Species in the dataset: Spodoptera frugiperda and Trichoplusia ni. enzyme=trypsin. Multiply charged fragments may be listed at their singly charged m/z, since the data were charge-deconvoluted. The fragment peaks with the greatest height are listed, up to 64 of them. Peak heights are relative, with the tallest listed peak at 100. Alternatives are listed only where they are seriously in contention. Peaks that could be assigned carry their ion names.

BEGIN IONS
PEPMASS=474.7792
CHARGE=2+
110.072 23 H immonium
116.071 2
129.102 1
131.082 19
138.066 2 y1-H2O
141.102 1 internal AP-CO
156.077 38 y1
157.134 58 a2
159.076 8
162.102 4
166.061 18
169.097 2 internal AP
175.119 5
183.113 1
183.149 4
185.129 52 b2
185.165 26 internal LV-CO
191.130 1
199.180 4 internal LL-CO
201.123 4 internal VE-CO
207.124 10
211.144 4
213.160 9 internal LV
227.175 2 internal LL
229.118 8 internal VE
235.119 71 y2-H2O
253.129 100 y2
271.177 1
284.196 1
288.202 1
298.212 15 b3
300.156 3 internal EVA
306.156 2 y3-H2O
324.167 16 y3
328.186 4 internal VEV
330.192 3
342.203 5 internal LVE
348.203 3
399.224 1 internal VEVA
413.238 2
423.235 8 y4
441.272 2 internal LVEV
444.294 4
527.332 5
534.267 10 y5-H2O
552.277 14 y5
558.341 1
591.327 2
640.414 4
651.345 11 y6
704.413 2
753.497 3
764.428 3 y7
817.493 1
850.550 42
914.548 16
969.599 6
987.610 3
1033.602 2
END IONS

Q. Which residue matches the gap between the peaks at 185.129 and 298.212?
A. The separation is 113.083, consistent with leucine or isoleucine (L/I) at residue mass 113.084.

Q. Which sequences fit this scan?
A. ALLVEVAPH
Reliability: very strong
Not ruled out: nothing close

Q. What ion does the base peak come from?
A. It is y2 at m/z 253.129: the last 2 residues (PH), charge 1+.